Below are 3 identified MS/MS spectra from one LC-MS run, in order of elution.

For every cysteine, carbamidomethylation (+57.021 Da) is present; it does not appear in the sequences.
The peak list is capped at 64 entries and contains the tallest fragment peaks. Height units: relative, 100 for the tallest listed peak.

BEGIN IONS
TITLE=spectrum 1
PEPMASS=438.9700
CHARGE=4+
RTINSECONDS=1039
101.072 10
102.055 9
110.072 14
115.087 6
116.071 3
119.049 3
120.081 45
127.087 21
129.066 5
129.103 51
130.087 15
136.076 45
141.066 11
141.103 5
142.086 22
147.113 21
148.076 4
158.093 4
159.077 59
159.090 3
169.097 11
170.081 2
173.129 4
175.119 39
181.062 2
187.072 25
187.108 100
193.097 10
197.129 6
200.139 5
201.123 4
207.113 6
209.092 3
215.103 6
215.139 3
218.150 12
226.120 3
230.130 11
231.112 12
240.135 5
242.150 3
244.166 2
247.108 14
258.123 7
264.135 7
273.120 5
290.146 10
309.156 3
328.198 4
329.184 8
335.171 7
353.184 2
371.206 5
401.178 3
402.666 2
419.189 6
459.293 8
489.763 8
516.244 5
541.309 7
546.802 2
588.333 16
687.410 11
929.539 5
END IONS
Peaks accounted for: 147.113 y(1), 218.150 y(2), 459.293 y(4), 588.333 y(5), 687.410 y(6), 929.539 y(8), 129.103 y(1)-H2O, 130.087 y(1)-NH3, 200.139 y(2)-H2O, 201.123 y(2)-NH3, 328.198 y(3)-H2O, 329.184 y(3)-NH3, 101.072 imm Q, 102.055 imm E, 136.076 imm Y
Top candidate: (ac)-DVDSAYMNKVELQAK (fairly confident, 90%)

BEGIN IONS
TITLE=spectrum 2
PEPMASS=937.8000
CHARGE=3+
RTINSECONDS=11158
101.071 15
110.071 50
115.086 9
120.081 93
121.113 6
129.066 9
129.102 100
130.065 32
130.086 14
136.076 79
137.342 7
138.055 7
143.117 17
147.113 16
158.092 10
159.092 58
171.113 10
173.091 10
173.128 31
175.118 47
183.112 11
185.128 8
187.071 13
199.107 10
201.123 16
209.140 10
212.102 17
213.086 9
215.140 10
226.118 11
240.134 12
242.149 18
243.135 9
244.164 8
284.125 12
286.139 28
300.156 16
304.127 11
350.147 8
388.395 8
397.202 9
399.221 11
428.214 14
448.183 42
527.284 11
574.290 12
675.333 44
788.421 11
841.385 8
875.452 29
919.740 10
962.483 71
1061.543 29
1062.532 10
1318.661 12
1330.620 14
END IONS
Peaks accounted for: 175.118 y(1), 574.290 y(5), 675.333 y(6), 788.421 y(7), 875.452 y(8), 962.483 y(9), 1061.543 y(10), 1318.661 y(12), 187.071 b(2), 300.156 b(3), 428.214 b(4), 527.284 b(5), 1330.620 b(12), 158.092 y(1)-NH3, 101.071 imm Q, 136.076 imm Y, 159.092 imm W
Top candidate: DALQVAQEM(ox)KAEYWAVSSLTGENVR (fairly confident, 90%)

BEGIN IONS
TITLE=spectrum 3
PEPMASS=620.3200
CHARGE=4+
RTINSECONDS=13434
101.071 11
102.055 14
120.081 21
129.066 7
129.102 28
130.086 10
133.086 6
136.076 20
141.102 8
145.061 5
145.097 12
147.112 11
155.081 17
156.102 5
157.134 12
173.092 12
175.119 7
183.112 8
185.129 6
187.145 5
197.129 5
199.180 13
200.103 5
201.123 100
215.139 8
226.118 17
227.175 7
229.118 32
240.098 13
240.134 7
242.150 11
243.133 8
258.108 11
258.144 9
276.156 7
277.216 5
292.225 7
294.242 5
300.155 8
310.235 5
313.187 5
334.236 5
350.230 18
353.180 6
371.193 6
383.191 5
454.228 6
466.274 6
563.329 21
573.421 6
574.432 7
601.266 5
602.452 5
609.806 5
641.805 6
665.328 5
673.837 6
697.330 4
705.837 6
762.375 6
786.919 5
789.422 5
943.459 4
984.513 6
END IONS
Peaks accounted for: 147.112 y(1), 276.156 y(2), 641.805 y(10)++, 705.837 y(11)++, 762.375 y(12)++, 229.118 b(2), 300.155 b(3), 129.102 y(1)-H2O, 130.086 y(1)-NH3, 258.144 y(2)-H2O, 984.513 y(8)-CH4SO, 609.806 y(10)-CH4SO++, 673.837 y(11)-CH4SO++, 697.330 y(11)-NH3++, 383.191 b(4)-H2O, 454.228 b(5)-H2O, 201.123 a(2), 313.187 internal LQA, 353.180 internal LEQ-H2O, 371.193 internal LEQ, 101.071 imm Q, 102.055 imm E, 136.076 imm Y
Top candidate: DLATALEQLLQAYPRDM(ox)EKEK (fairly confident, 90%)

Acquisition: This one is from Homo sapiens. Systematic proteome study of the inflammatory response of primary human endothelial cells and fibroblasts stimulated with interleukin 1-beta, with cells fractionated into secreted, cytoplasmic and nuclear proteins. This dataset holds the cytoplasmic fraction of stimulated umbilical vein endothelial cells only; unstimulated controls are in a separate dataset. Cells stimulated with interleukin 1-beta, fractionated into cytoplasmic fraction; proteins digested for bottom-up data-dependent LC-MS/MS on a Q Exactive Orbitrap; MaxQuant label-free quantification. Sample conditions: strain: HUVEC (primary human umbilical vein endothelial cells); material: endothelial cells; treatment: interleukin 1-beta; extract: cytoplasmic fraction; method: Q Exactive, data-dependent acquisition, label-free. Proteins were digested with trypsin. Precursor fragmentation: HCD.